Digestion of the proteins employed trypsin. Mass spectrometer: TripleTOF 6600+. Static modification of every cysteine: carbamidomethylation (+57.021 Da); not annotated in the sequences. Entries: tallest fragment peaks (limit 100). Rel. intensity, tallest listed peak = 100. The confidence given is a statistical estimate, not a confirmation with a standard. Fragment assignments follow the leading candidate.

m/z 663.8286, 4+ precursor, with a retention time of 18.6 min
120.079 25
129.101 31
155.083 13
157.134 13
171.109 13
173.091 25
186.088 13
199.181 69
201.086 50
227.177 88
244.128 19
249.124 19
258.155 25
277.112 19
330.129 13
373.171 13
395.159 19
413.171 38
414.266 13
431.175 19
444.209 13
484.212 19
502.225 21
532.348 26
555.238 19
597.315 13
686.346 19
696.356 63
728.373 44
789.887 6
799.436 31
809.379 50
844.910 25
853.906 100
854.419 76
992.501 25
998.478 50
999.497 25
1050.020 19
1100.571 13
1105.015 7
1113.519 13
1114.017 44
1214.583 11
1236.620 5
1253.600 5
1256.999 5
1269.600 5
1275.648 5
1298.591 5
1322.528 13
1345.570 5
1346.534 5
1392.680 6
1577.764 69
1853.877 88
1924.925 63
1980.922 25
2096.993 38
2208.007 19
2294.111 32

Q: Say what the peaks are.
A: 532.348: y5 | 992.501: y9 | 696.356: y13++ | 1577.764: y15 +GE | 853.906: y16++ +E | 1853.877: y17 +F | 1924.925: y18 +A | 998.478: y19++ +A | 2096.993: y20 +T | 1113.519: y21++ +E | 809.379: y23+++ +AE | 227.177: b2 +IL | 728.373: b7 | 1253.600: b24++ | 129.101: y1-H2O | 844.910: y16-H2O++ | 2208.007: y21-H2O | 1105.015: y21-NH3++ | 199.181: a2 | 155.083: int(TA-H2O) | 173.091: int(TA) | 201.086: int(AE) | 244.128: int(DK) | 330.129: int(AEE) | 373.171: int(DKE) | 431.175: int(AEET) | 120.079: F immonium

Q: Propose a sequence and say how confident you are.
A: ILAEETAAFEGEGVDKESEDGLKSK, 99%